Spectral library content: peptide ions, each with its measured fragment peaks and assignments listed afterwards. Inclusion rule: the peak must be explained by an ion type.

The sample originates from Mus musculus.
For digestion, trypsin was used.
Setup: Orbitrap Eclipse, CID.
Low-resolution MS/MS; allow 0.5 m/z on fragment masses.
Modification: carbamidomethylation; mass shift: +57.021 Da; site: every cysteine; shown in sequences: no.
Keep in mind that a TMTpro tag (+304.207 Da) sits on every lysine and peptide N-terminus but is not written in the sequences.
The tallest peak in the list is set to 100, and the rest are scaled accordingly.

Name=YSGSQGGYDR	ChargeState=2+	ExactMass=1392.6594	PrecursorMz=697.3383
m/z,Intensity,label
440.4,15,a1
468.3,25,b1
555.3,12,b2
567.3,8,y5
612.2,6,b3
688.3,45,precursor-H2O++
827.5,28,b5
839.3,13,y8
926.3,66,y9
941.4,21,b7
1104.3,17,b8
1219.6,100,b9
1220.6,6,b9 13C
Probability: 99%

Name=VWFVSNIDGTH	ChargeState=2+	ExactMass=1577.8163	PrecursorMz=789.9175
m/z,Intensity,label
314.2,17,y3
404.3,41,b1
429.4,22,y4
590.4,17,b2
737.3,45,b3
743.5,29,y7
781.0,54,precursor-H2O++
836.5,56,b4
923.6,17,b5
1037.6,32,b6
1150.6,46,b7
1175.5,44,y10
1265.7,100,b8
1322.6,22,b9
1405.7,16,b10-H2O
Probability: 99%

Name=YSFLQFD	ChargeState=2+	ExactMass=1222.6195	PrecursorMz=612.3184
m/z,Intensity,label
281.1,35,y2
392.1,4,y3-NH3
468.4,4,b1
505.3,3,y4-NH3
522.2,7,y4
537.2,11,b2-H2O
603.3,12,precursor-H2O++
702.4,9,b3
756.3,5,y6
815.5,27,b4
943.6,100,b5
Probability: 99%

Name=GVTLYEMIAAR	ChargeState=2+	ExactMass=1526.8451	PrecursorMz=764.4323
m/z,Intensity,label
362.3,21,b1
433.5,13,a2
461.3,21,b2
561.4,54,y5
675.5,38,b4
755.5,40,precursor-H2O++
838.6,20,b5
853.4,20,y7
966.5,25,y8
967.5,100,b6
1067.5,60,y9
1068.5,14,y9 13C
1098.5,40,b7
1166.5,21,y10
1211.6,45,b8
1282.7,15,b9
1353.7,18,b10
Probability: 99%